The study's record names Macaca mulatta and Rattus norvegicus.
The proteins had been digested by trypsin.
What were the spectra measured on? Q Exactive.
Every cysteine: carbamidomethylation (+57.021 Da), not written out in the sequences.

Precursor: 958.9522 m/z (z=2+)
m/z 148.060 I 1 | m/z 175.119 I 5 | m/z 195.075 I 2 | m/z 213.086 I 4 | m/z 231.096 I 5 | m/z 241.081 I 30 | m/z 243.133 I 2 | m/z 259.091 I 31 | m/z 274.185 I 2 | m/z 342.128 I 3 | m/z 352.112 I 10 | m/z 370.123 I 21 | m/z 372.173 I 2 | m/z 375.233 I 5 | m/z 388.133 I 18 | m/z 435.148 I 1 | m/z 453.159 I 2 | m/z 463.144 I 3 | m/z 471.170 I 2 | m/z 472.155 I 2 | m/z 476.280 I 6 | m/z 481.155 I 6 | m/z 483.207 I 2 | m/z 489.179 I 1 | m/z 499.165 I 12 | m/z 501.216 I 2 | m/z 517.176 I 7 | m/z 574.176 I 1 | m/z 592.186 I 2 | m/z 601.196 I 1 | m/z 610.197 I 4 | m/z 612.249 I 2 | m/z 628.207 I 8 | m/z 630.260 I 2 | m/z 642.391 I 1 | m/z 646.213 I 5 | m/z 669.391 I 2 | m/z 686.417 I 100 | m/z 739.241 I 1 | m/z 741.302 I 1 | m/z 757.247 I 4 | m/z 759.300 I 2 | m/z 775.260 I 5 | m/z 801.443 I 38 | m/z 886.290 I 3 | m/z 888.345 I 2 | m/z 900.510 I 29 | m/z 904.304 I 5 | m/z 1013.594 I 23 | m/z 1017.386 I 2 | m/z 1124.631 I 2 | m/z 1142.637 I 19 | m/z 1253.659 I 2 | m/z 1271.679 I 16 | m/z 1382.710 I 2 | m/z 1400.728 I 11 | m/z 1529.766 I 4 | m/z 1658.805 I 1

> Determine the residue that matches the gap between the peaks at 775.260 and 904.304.
Observed 129.044, residue mass 129.043, matched to glutamate (E).

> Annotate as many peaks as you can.
175.119 (y1 +R) | 274.185 (y2 +V) | 375.233 (y3 +T) | 476.280 (y4 +T) | 686.417 (y6 +PL) | 801.443 (y7 +D) | 900.510 (y8 +V) | 1013.594 (y9 +L) | 1142.637 (y10 +E) | 1271.679 (y11 +E) | 1400.728 (y12 +E) | 1529.766 (y13 +E) | 1658.805 (y14 +E) | 259.091 (b2 +EE) | 388.133 (b3 +E) | 517.176 (b4 +E) | 646.213 (b5 +E) | 775.260 (b6 +E) | 904.304 (b7 +E) | 1017.386 (b8 +L) | 669.391 (y6-NH3) | 1124.631 (y10-H2O) | 1253.659 (y11-H2O) | 1382.710 (y12-H2O) | 241.081 (b2-H2O) | 370.123 (b3-H2O) | 499.165 (b4-H2O) | 628.207 (b5-H2O) | 757.247 (b6-H2O) | 886.290 (b7-H2O) | 231.096 (a2) | 489.179 (a4) | 213.086 (internal DP) | 243.133 (internal EL) | 372.173 (internal EEL) | 501.216 (internal EEEL)

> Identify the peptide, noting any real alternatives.
- EEEEEEELVDPLTTVR - 0.99

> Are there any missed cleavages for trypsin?
No missed sites.

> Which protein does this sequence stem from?
Cytochrome b-c1 complex subunit 6 (EGK_07378, F7HU11, Macaca mulatta), residues 19 to 34 (other genes whose proteins hold it: 3).